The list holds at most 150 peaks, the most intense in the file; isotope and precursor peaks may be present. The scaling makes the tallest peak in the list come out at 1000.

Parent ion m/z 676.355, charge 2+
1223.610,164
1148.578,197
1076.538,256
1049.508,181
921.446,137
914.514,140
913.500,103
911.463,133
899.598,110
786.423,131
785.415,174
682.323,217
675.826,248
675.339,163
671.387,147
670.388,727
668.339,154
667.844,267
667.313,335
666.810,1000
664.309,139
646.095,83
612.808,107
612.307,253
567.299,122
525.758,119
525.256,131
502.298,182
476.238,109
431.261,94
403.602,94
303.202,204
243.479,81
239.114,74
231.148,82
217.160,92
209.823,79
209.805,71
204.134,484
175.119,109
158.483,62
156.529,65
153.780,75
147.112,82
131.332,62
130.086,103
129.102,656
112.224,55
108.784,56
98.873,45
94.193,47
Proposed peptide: KFM[Dioxidation]KDPAAQVGK
Confidence in the match: probable
Other possibilities: nothing close
Elemental formula: C59H98N16O18S
Monoisotopic mass: 1350.6966 Da
Backbone bonds with an ion: 9 of 11
Order not fixed by the main ion series: M3-K4, P6-A7
Marked peaks: y7 at 670.388, y1-H2O at 129.102, y2 at 204.134, parent-NH3^2 at 667.844, y10 at 1076.538, y11^2 at 612.307, b5 at 682.323, y3 at 303.202, b10 at 1148.578, y5 at 502.298, b9 at 1049.508, y8 at 785.415, y11 at 1223.610, y7 13C at 671.387, b5-H2O at 664.309, b8 at 921.446, y8 13C at 786.423, b9^2 at 525.256, b4 at 567.299, b9^2 13C at 525.758, y11^2 13C at 612.808, y1-NH3 at 130.086, y4 at 431.261, y1 at 147.112

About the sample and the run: The sample analysed here came from Prevotella intermedia ATCC 25611 = DSM 20706. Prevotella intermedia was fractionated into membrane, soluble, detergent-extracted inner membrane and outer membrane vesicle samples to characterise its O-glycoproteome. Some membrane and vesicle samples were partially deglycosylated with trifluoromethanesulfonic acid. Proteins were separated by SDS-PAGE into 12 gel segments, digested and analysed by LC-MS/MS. Sample conditions: strain: ATCC 25611. The protein sample was treated with trypsin for digestion. The instrument in this experiment was Orbitrap Fusion Lumos.